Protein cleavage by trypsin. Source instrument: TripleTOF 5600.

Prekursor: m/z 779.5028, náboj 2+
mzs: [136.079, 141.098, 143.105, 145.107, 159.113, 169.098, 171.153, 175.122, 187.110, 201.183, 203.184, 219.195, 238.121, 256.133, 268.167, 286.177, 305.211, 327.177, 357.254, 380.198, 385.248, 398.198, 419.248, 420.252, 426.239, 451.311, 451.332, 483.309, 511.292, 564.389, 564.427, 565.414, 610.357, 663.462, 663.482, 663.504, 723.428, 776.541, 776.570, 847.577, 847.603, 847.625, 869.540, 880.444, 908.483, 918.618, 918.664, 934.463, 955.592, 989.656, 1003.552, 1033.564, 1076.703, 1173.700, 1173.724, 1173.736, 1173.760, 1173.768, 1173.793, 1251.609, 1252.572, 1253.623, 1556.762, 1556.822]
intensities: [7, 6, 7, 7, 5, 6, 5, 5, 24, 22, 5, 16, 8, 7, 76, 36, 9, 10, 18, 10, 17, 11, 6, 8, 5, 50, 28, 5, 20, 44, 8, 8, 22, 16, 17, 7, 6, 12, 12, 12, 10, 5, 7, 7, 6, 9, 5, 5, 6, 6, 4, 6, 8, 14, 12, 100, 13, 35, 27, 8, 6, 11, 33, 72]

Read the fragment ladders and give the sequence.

The neutral mass of the precursor (m/z 779.5028, 2+) is 1556.991 Da.

y fragments, read from the C-terminus, starting with one water and one proton (19.018):
y1 451.311: +432.293 = K(+304.21)
y3 663.462: +212.151 = a gap that could be L/I + V
y4 776.541: +113.079 = L/I
y6 918.618: +142.077 = tentatively A + A
y7 989.656: +71.038 = A
y8 1076.703: +87.047 = S
y9 1173.760: +97.057 = P
From the last y ion to the intact peptide (MH+): 384.24 = a gap (residues unknown)

b ions in order from the N-terminus, measured from a proton (1.007):
b2 187.110: +186.103 = a gap that could be S + V
b3 286.177: +99.067 = V
b4 385.248: +99.071 = V

From these steps alone: (186.103 Da)VVPSA(142.077 Da)L(212.151 Da)K[+304.2054]. I and L are not distinguished.

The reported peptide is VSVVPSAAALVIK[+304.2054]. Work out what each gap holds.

186.103 = VS (calculated 186.100)
142.077 = AA (calculated 142.074)
212.151 = VI (calculated 212.152)
Calculated mass 1556.981 Da; observed 1556.991 Da.

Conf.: 0.99
Peak labels: 159.113 (a2+), 169.098 (b2-H2O+), 187.110 (b2+), 268.167 (b3-H2O+), 286.177 (b3+), 305.211 (whole tag), 385.248 (b4+), 451.311 (y1+), 511.292 (int PSAAAL), 663.462 (y3+), 776.541 (y4+), 847.603 (y5+), 918.618 (y6+), 989.656 (y7+), 1076.703 (y8+), 1173.760 (y9+)